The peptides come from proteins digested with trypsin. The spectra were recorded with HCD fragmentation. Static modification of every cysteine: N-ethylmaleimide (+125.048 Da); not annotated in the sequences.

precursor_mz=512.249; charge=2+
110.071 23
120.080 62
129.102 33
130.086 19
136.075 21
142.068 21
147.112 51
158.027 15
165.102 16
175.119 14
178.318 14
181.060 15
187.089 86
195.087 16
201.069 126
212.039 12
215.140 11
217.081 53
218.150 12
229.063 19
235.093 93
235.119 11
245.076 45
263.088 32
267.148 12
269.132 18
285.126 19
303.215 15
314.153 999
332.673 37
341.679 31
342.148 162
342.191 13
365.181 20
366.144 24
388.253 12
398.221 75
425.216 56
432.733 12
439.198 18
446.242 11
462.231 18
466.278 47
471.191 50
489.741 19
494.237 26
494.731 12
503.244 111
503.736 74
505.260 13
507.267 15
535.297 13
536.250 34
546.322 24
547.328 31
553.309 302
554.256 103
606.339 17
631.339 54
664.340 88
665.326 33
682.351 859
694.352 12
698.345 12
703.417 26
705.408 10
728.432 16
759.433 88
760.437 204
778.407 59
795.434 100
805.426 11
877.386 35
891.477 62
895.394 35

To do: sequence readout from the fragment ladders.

From precursor m/z 512.249 and charge 2+, the neutral mass comes to 1022.483 Da.

y series, read from the C-terminus, beginning at water plus a proton (19.018):
y1 147.112: +128.094 = K
y2 303.215: +156.103 = R
y3 466.278: +163.063 = Y
y4 553.309: +87.031 = S
y5 682.351: +129.042 = E
y6 795.434: +113.083 = L/I
Step from the last y ion to MH+: 228.06 = C(+125.05)

b series (read from the N-terminus; start 1.007, a proton):
b2 342.148: +341.141 = a gap (could be C(+125.05) + L/I, in either order)
b3 471.191: +129.043 = E
b 877.386: +406.195 = an unassigned stretch
Subtract the last b ion from the whole peptide (MH+, less water): 128.09 = K

Peptide: CLESYRK | calculated mass: 1022.486 Da. The ladders do not distinguish L from I.

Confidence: 99%
Fragment matches:
y1-H2O	129.102
y1-NH3	130.086
imm(Y)	136.075
y1	147.112
a1	201.069
internal ES	217.081
y2	303.215
a2	314.153
y5-H2O 2+	332.673
y5 2+	341.679
b2	342.148
y6 2+	398.221
b6 2+	439.198
y3	466.278
b3	471.191
prec-H2O 2+	503.244
prec-NH3 2+	503.736
y4-H2O	535.297
internal ESYR	536.250
y4	553.309
y5-H2O	664.340
y5-NH3	665.326
y5	682.351
y6-NH3	778.407
y6	795.434
b6	877.386